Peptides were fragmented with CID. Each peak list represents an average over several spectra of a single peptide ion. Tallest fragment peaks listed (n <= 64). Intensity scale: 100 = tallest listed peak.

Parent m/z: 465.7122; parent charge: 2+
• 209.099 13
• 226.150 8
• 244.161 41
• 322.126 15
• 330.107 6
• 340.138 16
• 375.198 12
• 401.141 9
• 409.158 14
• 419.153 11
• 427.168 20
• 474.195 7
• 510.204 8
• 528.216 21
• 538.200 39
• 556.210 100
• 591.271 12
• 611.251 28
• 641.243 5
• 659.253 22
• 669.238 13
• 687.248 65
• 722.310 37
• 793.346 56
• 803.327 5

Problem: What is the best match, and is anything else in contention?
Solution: HAMSEMPK
Est. probability: 99%

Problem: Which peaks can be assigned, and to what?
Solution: 209.099: b2 | 226.150: y2-H2O | 244.161: y2 | 322.126: b3-H2O | 340.138: b3 | 375.198: y3 | 409.158: b4-H2O | 419.153: int. AMSE | 427.168: b4 | 528.216: a5 | 538.200: b5-H2O | 556.210: b5 | 591.271: y5 | 659.253: a6 | 669.238: b6-H2O | 687.248: b6 | 722.310: y6 | 793.346: y7

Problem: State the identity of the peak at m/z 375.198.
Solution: The peak at m/z 375.198 is the ion y3, which here means the last 3 residues (MPK), charge 1+.

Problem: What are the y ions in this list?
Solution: y2, y3, y5, y6 and y7.